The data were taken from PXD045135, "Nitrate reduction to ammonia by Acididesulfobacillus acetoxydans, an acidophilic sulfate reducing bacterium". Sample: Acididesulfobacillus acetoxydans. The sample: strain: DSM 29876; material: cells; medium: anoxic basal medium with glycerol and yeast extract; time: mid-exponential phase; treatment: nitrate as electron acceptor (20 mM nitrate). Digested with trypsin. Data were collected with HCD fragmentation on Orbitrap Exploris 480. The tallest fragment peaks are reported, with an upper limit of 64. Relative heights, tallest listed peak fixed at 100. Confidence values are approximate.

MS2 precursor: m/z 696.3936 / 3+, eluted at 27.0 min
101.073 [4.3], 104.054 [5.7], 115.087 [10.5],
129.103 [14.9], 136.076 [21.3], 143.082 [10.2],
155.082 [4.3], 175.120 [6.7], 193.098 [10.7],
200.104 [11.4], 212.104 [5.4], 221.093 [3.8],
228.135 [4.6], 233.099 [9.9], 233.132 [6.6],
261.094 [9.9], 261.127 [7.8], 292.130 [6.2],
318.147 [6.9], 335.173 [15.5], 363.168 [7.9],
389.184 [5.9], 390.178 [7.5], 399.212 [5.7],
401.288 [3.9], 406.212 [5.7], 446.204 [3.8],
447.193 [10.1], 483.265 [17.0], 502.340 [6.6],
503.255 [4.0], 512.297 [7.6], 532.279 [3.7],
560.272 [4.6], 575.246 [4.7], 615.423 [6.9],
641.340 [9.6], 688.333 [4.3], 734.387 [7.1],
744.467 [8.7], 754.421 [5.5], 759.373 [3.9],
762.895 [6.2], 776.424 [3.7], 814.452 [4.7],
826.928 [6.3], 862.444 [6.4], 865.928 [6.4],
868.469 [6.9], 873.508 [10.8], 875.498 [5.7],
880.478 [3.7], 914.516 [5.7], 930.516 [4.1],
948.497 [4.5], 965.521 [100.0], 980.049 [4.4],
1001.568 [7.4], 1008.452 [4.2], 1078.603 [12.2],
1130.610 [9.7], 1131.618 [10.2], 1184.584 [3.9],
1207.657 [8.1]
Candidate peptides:
  KMAEAIAAGIQKVNSDITVK (90%)
Share of listed intensity explained: 12% | Protein's organism: Acididesulfobacillus acetoxydans | Neutral mass: 2086.159 Da | Order taken from the database: A3-I10, Q11-K12, N14-D16, I17-K20
Fragment assignments:
776.424,y7
875.498,y8
1131.618,y10
914.516,y18²⁺
980.049,y19²⁺
814.452,b16²⁺
129.103,y1-H2O
862.444,b17-NH3²⁺
101.073,immonium Q
104.054,immonium M